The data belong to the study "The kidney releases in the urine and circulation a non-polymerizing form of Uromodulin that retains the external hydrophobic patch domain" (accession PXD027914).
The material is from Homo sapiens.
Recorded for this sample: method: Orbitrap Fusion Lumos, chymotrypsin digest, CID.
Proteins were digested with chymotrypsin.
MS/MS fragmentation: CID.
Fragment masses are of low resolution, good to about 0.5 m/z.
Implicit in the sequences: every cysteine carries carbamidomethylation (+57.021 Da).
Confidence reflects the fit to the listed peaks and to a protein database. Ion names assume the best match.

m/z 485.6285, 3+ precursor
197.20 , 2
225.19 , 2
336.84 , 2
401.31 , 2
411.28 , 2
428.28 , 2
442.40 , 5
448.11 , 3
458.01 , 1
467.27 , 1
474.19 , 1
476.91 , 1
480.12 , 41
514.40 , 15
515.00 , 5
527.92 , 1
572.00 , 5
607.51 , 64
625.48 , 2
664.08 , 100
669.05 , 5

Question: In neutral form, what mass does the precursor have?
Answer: Multiplying (m/z − 1.00728) by 3 gives a neutral mass of 1453.864 Da.

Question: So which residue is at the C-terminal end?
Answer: Leucine or isoleucine, written L/I.

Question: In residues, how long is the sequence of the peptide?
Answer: It has 12 residues.

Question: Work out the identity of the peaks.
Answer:
y5^2: 336.84
b4-17: 411.28
b4: 428.28
y8^2: 514.40
y9^2: 572.00
y10^2: 607.51
y11^2: 664.08

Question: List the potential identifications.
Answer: KLADLIERDRLL
Conf.: 99%

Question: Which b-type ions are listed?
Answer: b4.